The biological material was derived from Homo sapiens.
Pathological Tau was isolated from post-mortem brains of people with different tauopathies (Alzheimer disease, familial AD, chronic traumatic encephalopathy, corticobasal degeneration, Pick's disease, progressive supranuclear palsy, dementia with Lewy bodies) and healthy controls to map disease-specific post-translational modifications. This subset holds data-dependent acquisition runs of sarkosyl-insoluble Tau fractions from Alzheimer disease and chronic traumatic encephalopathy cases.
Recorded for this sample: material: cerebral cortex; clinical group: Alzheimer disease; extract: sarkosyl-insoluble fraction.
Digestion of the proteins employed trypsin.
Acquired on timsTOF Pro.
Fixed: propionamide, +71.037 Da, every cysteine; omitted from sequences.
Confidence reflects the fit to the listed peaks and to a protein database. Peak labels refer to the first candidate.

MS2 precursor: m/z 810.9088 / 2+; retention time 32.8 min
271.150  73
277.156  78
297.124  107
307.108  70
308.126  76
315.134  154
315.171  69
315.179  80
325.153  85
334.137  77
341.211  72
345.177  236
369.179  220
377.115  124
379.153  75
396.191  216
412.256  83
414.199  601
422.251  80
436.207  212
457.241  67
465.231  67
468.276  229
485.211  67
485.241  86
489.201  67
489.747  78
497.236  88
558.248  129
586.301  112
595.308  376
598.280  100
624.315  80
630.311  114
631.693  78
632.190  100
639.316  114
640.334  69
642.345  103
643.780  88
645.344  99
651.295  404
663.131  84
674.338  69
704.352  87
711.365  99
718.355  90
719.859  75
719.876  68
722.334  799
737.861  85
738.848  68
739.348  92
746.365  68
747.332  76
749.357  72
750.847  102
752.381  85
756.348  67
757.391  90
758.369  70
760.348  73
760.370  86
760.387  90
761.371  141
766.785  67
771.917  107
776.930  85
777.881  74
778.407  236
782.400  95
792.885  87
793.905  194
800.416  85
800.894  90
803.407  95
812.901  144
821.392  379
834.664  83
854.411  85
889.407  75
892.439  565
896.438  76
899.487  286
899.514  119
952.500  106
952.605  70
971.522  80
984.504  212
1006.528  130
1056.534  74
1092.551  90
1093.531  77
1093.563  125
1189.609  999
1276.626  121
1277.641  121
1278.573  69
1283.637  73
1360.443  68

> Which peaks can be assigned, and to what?
y4 = 436.21, y6 +SQ = 651.30, y7 +A = 722.33, y8 +V = 821.39, y9 +A = 892.44, y11 +SL = 1092.55, y12 +P = 1189.61, y12²⁺ = 595.31, y13 +S = 1276.63, y16²⁺ +SAS = 761.37, b4 = 345.18, b9 = 800.42, b10 +V = 899.49, y12-H2O²⁺ = 586.30, y13-NH3²⁺ = 630.31, b5-H2O = 414.20, b7-H2O = 598.28, b8-H2O = 711.37, b9-H2O = 782.40, b11-H2O = 952.50, y13 13C = 1277.64

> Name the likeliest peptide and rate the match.
VSASSPSLAVASQSDSK
Chance of being right: 99%